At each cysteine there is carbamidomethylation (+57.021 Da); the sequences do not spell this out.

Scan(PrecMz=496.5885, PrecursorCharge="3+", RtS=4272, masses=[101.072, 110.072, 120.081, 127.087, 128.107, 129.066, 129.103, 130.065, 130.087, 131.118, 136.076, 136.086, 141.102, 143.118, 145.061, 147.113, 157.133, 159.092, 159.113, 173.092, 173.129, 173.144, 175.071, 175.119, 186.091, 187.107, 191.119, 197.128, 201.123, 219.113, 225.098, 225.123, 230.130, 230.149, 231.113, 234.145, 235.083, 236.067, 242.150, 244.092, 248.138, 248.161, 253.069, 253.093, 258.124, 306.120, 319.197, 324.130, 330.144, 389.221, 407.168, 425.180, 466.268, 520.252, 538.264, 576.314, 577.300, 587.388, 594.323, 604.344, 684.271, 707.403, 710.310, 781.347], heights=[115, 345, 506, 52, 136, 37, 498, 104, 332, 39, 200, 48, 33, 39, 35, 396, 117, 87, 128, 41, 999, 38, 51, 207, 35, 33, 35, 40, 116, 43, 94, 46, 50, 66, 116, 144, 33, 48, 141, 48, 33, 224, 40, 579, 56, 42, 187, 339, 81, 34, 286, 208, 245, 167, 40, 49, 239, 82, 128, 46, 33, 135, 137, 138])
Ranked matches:
1. DHATLN(deam)GALQFATK (99%)
Modifications: deamidation on N6; Monoisotopic mass: 1486.7416 Da; Precursor error: +1.4 ppm; Backbone bonds with an ion: 11 of 13; From protein: DDB1- and CUL4-associated factor 16 (DCAF16, Q9NXF7)
Interpreted peaks:
| m/z | ion |
|---|---|
| 147.113 | y1 |
| 248.161 | y2 |
| 319.197 | y3 |
| 466.268 | y4 |
| 594.323 | y5 |
| 707.403 | y6 |
| 253.093 | b2 |
| 324.130 | b3 |
| 425.180 | b4 |
| 538.264 | b5 |
| 710.310 | b7 |
| 781.347 | b8 |
| 129.103 | y1-H2O |
| 130.087 | y1-NH3 |
| 230.149 | y2-H2O |
| 225.123 | y4-NH3^2 |
| 576.314 | y5-H2O |
| 577.300 | y5-NH3 |
| 235.083 | b2-H2O |
| 306.120 | b3-H2O |
| 407.168 | b4-H2O |
| 520.252 | b5-H2O |
| 225.098 | a2 |
| 129.066 | internal GA |
| 173.092 | internal AT |
| 191.119 | internal FA-CO |
| 219.113 | internal FA |
| 242.150 | internal LQ |
| 244.092 | internal N(deam)GA |
| 389.221 | internal LQF |
| 101.072 | immonium Q |
| 110.072 | immonium H |
| 120.081 | immonium F |

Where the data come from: The sample derives from Homo sapiens. The sample: strain: HUVEC (primary human umbilical vein endothelial cells); material: endothelial cells; treatment: interleukin 1-beta; extract: cytoplasmic fraction; method: Q Exactive, data-dependent acquisition, label-free. Proteins were digested with trypsin. The fragmentation method was HCD.